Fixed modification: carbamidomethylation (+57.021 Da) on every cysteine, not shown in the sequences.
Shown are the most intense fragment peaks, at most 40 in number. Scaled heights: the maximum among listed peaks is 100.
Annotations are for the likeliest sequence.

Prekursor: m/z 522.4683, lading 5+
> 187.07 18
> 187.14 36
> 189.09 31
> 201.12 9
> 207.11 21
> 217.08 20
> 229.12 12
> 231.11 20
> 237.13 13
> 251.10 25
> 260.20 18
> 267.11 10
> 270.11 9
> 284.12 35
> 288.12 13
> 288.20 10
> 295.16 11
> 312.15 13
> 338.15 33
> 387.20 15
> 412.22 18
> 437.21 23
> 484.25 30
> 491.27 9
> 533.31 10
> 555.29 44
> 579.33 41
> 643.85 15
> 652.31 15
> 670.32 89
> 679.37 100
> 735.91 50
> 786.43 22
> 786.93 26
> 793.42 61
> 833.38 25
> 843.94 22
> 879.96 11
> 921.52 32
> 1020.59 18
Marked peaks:
- 260.20: y2
- 533.31: y4
- 793.42: y6
- 921.52: y7
- 1020.59: y8
- 579.33: y9^2+
- 643.85: y10^2+
- 679.37: y11^2+
- 735.91: y12^2+
- 786.43: y13^2+
- 843.94: y14^2+
- 387.20: b3-H2O
- 484.25: b4-H2O
- 555.29: b5-H2O
- 670.32: b6-H2O
- 833.38: b7-H2O
- 187.07: int(AD)
- 189.09: int(DT-CO)
- 217.08: int(DT)
- 237.13: int(HV)
- 251.10: int(YS)
- 267.11: int(EH)
- 270.11: int(ADT-H2O)
- 284.12: int(PAD)
- 288.12: int(ADT)
- 338.15: int(AEH)
- 412.22: int(KPAD)
- 437.21: int(AEHV)
- 786.93: y13^2+ isotope
Suggested sequence: EFKPADYADTIAEHVKPYSWLK
Est. probability: 0.99
Other candidates: -
Elemental formula: C123H178N28O35 | Precursor mass error: +1.6 ppm | Share of listed intensity explained: 84% | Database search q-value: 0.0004 | Protein match: F420-non-reducing hydrogenase subunit A (mvhA, Q50783) | Protein positions: 252-273 | Measured neutral mass: 2607.305 Da | Residues the ladder does not order: E1-A8, P17-Y18, S19-W20, L21-K22

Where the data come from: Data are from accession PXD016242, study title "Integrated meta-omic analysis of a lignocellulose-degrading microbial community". The sample: organism: SEM1b microbial consortium (Ruminiclostridium thermocellum, Coprothermobacter proteolyticus, Methanothermobacter thermautotrophicus and others); material: cells from culture; medium: spruce cellulose medium; time: 18 h. The protease used was trypsin. Run on Q Exactive, fragmented with HCD.